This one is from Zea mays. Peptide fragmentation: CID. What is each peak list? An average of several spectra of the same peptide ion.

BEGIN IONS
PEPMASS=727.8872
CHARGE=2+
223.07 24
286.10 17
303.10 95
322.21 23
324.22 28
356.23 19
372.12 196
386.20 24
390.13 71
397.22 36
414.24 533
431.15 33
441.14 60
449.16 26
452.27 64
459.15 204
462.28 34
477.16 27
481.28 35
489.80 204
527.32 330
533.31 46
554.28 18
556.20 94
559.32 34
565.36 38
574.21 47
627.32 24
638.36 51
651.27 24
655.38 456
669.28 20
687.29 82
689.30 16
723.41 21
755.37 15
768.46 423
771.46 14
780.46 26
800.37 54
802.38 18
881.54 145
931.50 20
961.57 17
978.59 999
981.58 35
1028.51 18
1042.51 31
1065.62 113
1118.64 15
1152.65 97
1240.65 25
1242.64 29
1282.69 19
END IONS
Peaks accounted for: 414.24 is y4 | 527.32 is y5 | 655.38 is y6 | 768.46 is y7 | 881.54 is y8 | 978.59 is y9 | 489.80 is y9++ | 1065.62 is y10 | 533.31 is y10++ | 1152.65 is y11 | 303.10 is b2 | 390.13 is b3 | 477.16 is b4 | 574.21 is b5 | 687.29 is b6 | 800.37 is b7 | 397.22 is y4-NH3 | 638.36 is y6-NH3 | 961.57 is y9-NH3 | 481.28 is y9-NH3++ | 372.12 is b3-H2O | 459.15 is b4-H2O | 556.20 is b5-H2O | 669.28 is b6-H2O | 449.16 is a4 | 324.22 is int PLL | 452.27 is int PLLQ | 565.36 is int PLLQL
Ranking:
1) (+42.01)-MESSPLLQLPAAR [99%]
Modifications: acetylation on the N-terminus
Formula: C63H107N17O20S
Calculated monoisotopic mass: 1453.7599 Da
Cleavages seen: 8 of 12
Protein match: Leucoanthocyanidin dioxygenase (A2, P41213)
Order not shown by the fragments: M1-E2, P10-R13